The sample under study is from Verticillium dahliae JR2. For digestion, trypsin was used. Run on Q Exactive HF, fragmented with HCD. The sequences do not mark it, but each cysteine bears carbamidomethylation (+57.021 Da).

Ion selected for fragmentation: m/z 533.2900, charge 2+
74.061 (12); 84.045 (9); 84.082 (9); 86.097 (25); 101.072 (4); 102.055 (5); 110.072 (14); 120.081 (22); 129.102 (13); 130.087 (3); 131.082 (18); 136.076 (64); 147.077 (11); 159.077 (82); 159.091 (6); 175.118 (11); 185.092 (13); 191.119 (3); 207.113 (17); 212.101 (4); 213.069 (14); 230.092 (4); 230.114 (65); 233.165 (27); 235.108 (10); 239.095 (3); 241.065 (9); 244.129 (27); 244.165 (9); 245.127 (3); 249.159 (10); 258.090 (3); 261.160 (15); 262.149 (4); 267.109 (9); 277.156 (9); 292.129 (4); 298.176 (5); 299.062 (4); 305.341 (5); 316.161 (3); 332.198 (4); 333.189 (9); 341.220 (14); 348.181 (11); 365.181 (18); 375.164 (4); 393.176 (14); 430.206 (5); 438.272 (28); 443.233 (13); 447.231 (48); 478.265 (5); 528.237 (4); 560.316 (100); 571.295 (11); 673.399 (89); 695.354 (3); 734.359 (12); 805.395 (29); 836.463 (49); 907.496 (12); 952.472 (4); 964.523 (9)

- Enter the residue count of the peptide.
  The peptide is 10 residues long.

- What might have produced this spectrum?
  TGAYLINASR
Match confidence: 99%
Other candidates: nothing close

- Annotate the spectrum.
  74.061 a1
86.097 imm. L/I
131.082 a2
136.076 imm. Y
159.077 b2
175.118 y1
207.113 int(AY-28)
212.101 b3-18
230.114 b3
235.108 int(AY)
245.127 y2-17
249.159 int(YL-28)
262.149 y2
277.156 int(YL)
292.129 int(GAY)
316.161 y3-17
333.189 y3
341.220 int(LIN)
365.181 a4
375.164 b4-18
393.176 b4
430.206 y4-17
447.231 y4
560.316 y5
673.399 y6
836.463 y7
907.496 y8
964.523 y9

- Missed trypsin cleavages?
  It has none.

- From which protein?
  2-oxoglutarate reductase (BJF96_g5875, A0A2J8F126), residues 279 to 288.